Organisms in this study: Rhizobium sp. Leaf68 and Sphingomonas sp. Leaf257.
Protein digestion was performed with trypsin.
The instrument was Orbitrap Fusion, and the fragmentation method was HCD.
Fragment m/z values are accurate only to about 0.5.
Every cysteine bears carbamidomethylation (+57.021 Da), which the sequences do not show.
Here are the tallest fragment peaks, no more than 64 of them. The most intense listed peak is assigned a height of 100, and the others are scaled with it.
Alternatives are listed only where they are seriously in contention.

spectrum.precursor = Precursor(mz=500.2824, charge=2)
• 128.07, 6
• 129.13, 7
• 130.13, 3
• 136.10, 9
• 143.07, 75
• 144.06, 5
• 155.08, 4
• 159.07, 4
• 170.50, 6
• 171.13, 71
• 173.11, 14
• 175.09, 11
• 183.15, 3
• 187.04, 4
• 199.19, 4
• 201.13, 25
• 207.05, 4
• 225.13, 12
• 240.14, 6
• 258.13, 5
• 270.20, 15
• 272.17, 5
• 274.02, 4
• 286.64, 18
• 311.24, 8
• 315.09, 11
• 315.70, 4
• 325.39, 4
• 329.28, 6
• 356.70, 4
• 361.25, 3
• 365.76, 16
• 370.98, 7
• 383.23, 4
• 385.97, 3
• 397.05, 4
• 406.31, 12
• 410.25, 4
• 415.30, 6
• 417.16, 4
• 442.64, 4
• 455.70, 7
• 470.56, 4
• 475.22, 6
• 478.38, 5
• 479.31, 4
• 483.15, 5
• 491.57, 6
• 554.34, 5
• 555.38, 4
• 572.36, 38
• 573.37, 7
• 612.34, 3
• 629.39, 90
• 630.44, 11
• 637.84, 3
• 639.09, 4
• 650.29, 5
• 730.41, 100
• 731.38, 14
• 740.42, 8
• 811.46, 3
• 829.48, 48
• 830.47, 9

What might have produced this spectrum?
AVVTGPNSVR
Posterior probability: 99%

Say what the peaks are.
y(1) (175.09), y(3) (361.25), y(4) (475.22), y(5) (572.36), y(5)++ (286.64), y(6) (629.39), y(6)++ (315.09), y(7) (730.41), y(7)++ (365.76), y(8) (829.48), b(2) (171.13), b(3) (270.20), y(5)-H2O (554.34), y(6)-NH3 (612.34), y(8)-H2O (811.46), y(8)-H2O++ (406.31), b(5)-H2O (410.25), a(2) (143.07), y(5) isotope (573.37), y(6) isotope (630.44), y(7) isotope (731.38), y(8) isotope (830.47)

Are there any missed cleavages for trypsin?
It has none.